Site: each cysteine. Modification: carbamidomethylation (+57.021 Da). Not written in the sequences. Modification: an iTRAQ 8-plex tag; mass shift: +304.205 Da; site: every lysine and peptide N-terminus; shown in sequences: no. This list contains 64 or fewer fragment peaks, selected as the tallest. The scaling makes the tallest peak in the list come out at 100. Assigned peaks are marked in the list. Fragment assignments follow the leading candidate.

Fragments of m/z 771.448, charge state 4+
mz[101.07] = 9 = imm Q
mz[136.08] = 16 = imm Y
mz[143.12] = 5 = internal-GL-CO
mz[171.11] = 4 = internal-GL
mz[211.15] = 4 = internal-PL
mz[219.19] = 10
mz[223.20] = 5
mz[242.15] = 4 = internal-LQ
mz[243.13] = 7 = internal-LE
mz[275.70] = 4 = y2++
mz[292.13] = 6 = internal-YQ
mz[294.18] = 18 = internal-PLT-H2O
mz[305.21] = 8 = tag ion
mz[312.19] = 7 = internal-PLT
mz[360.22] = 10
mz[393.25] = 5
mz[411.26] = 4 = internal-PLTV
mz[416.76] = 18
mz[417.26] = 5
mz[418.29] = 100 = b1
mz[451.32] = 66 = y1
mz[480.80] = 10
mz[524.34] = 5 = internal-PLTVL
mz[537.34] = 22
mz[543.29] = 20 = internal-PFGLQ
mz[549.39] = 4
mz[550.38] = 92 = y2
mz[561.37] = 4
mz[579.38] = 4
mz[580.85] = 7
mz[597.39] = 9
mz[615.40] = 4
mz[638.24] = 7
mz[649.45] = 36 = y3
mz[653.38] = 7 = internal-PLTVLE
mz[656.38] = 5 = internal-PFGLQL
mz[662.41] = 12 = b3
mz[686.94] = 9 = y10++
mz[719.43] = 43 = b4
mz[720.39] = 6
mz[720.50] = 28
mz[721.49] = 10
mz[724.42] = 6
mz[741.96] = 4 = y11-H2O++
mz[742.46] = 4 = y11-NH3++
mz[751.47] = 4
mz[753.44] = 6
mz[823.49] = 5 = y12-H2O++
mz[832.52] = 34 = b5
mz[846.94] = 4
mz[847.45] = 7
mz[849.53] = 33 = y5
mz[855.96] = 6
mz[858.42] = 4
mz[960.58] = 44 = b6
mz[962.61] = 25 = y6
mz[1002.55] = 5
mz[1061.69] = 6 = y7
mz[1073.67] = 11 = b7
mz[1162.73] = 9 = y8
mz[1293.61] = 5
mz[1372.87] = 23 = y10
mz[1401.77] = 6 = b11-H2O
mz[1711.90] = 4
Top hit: LPFGLQLSDGSYQPLTVLEAVVK (prob. 0.99)
Modified residues: only the fixed ones
Calculated monoisotopic mass: 3081.7575 Da
Share of listed intensity explained: 76%
Bonds covered: 14 of 22
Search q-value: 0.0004
Protein match: Uncharacterized protein (PTTT1_LOCUS44190, A0A8J9XB89)
Neutral mass: 3081.763 Da

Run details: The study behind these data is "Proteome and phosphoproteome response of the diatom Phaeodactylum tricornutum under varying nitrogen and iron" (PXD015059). The sample material stems from Phaeodactylum tricornutum. Experimental condition: material: cells. Digest: trypsin. MS/MS acquired on LTQ Orbitrap Velos.